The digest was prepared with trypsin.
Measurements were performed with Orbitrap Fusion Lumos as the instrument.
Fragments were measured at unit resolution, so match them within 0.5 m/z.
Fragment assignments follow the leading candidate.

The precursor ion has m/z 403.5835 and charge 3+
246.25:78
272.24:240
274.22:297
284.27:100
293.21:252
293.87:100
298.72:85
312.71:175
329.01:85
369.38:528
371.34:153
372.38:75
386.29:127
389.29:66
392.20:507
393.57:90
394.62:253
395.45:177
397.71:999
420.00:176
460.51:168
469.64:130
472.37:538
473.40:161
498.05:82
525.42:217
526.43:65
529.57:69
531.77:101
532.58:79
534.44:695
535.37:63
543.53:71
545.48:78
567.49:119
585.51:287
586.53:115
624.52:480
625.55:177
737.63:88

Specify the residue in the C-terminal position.
Residue: arginine (R).

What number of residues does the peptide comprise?
Length: 11 residues.

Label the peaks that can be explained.
mz,ion
272.24,y2
293.21,y5++
312.71,b6++
369.38,b7++
371.34,y3
397.71,precursor-H2O+++
420.00,b8++
460.51,b9-H2O++
469.64,b9++
472.37,y4
473.40,y4 iso1
525.42,b5
526.43,b5 iso1
567.49,y5-H2O
585.51,y5
586.53,y5 iso1
624.52,b6
625.55,b6 iso1
737.63,b7

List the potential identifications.
* KPADLVLTVPR (very strong, 98%)

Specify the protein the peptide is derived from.
UDP-arabinopyranose mutase-like protein (RGP4-1, D8QMZ4), residues 189 to 199; number of other genes with the same peptide: 1.

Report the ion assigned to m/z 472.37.
What appears at m/z 472.37 is y4, namely the last 4 residues (TVPR), charge 1+.